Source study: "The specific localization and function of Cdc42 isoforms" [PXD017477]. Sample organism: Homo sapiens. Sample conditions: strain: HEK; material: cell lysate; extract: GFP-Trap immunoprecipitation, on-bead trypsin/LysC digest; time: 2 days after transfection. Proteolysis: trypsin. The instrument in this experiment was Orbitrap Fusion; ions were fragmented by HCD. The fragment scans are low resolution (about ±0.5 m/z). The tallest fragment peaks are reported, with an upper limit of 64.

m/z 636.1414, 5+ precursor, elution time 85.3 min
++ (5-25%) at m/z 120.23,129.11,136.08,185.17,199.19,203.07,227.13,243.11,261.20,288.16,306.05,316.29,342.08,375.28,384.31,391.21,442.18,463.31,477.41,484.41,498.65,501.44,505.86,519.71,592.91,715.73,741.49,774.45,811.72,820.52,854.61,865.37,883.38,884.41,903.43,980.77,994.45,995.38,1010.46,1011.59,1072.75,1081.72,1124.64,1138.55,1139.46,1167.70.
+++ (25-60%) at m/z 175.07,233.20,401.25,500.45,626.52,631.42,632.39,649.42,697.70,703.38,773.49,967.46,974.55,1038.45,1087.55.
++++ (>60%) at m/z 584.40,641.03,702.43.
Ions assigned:
ion	m/z
y1	175.07
y2	288.16
y3	401.25
y4	500.45
y5	631.42
y5^2	316.29
y6	702.43
y7	773.49
b6^2	342.08
b8^2	463.31
b9^2	519.71
b10	1167.70
b10^2	584.40
b11^2	641.03
b12^2	697.70
b18^2	980.77
b20^2	1081.72
b21^2	1138.55
y3-NH3	384.31
b20-H2O^2	1072.75
b9 or b19^2	1038.45
y4 iso1	501.44
y5 iso1	632.39
y6 iso1	703.38
y7 iso1	774.45
Best candidate: KATRPEELLELLGGSHDLDSNQAAMVLIR 0.99
Mass error: +1.5 ppm
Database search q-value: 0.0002
Protein: FAST kinase domain-containing protein 4 (TBRG4, Q969Z0)
Species: Homo sapiens
Measured neutral mass: 3175.671 Da
Order not shown by the fragments: K1-E6, E7-L8, G13-L18, D19-S20